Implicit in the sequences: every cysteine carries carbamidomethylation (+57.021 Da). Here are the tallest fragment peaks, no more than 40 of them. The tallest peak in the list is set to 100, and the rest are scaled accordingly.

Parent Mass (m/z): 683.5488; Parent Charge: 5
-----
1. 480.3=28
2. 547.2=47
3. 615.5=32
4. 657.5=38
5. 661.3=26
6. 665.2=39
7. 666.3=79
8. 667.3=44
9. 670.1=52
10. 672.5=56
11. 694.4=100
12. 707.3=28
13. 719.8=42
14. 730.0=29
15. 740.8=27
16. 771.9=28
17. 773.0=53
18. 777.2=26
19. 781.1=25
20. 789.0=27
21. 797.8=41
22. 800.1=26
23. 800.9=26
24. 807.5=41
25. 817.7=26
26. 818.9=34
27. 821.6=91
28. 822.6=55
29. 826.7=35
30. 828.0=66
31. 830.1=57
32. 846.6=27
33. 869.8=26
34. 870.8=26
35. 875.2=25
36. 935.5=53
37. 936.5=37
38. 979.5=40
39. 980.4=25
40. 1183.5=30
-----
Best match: LLTSEMGKPLAESVGELNYGAGFLELFAEEAK - very likely, 90%
PTMs: none
Theoretical neutral mass: 3412.7112 Da
Precursor error: -1.1 ppm
Explained intensity: 28%
Backbone bonds with an ion: 7 of 31
Precursor neutral mass: 3412.708 Da
Residues whose order the peaks leave open: L1-V14, G15-L17, Y19-F23, L24-E25, A28-K32
Identified fragments: y6 = 694.4, y15++ = 830.1, y14++ = 773.0, b18++ = 935.5, y5 = 547.2, y7 = 807.5, y18++ = 979.5, b23++ = 1183.5, b17-H2O++ = 869.8

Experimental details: The sample was sourced from Magallana gigas. Enzymatic digestion was performed using trypsin. Fragments were measured at unit resolution, so match them within 0.5 m/z.